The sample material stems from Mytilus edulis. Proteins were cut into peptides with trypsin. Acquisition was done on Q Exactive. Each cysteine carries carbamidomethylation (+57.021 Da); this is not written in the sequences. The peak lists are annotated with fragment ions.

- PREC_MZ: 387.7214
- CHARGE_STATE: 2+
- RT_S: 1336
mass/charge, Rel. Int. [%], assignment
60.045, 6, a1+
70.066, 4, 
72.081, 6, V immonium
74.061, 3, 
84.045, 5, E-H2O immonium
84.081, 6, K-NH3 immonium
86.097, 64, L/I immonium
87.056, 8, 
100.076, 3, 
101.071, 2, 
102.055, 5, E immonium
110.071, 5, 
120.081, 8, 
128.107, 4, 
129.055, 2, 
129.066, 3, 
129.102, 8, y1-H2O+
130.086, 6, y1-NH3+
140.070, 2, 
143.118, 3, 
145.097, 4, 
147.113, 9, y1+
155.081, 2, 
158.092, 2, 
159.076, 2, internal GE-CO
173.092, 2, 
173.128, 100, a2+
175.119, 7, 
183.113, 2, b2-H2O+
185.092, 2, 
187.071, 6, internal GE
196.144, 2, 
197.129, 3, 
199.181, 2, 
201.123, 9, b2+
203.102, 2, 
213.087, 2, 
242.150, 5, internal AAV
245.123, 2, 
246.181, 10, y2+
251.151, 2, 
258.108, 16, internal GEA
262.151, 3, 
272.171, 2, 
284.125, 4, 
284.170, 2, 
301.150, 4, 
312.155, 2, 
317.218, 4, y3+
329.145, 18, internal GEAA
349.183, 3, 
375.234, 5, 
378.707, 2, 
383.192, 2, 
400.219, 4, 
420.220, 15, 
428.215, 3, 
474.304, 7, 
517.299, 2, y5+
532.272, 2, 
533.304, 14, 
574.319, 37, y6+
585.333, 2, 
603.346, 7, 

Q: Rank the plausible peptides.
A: SLGEAAVK (98%)

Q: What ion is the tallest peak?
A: You are looking at a2+ at m/z 173.128, which corresponds to the first 2 residues (SL), charge 1+, minus CO.

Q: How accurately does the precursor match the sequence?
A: The m/z calculates to 387.7214, so the error is -0.1 ppm.